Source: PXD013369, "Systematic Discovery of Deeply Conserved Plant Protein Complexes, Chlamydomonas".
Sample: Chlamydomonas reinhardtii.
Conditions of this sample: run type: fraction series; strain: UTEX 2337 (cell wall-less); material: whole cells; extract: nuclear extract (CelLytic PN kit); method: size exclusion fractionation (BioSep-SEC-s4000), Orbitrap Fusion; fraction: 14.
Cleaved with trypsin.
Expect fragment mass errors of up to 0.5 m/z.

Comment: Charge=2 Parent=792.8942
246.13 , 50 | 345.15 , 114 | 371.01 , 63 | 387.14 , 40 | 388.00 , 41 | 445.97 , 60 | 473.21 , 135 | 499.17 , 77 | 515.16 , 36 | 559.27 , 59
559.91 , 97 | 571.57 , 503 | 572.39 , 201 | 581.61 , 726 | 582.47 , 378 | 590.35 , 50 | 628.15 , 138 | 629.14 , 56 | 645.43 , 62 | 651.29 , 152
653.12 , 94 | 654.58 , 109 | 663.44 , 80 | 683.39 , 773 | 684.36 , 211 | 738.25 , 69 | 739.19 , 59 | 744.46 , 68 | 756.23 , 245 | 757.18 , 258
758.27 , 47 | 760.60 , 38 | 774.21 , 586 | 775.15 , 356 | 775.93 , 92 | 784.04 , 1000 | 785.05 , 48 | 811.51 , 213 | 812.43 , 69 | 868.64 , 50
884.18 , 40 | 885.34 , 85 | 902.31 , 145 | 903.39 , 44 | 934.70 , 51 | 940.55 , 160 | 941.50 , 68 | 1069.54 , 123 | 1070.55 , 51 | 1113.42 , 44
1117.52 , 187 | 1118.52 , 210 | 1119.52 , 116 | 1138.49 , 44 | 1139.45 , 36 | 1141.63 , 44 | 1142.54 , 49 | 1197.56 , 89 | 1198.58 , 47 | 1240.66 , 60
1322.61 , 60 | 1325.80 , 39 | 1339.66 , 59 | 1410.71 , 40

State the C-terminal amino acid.
R, arginine.

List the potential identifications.
QMQQEEQPLQVAR
Confidence: 99%
Runners-up: none in contention

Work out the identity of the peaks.
246.13,y_2
345.15,y_3
473.21,y_4
683.39,y_6
811.51,y_7
940.55,y_8
1069.54,y_9
1197.56,y_10
663.44,y_11++
388.00,b_3
774.21,b_6
902.31,b_7
1240.66,b_10
1339.66,b_11
1410.71,b_12
371.01,b_3-NH3
499.17,b_4-NH3
628.15,b_5-NH3
756.23,b_6-H2O
757.18,b_6-NH3
885.34,b_7-NH3
1322.61,b_11-NH3
784.04,precursor-H2O++
629.14,b_5-NH3 isotope
684.36,y_6 isotope
758.27,b_6-NH3 isotope
775.15,b_6 isotope
812.43,y_7 isotope
903.39,b_7 isotope
941.50,y_8 isotope
1070.55,y_9 isotope
1198.58,y_10 isotope

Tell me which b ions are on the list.
b3, b6, b7, b10, b11 and b12.

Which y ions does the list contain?
y2, y3, y4, y6, y7, y8, y9, y10 and y11.

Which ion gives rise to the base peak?
m/z 784.04 is precursor-H2O++: the whole peptide after loss of water.

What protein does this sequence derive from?
AAA+ ATPase domain-containing protein (CHLRE_14g625400v5, A8IV67), residues 79 to 91.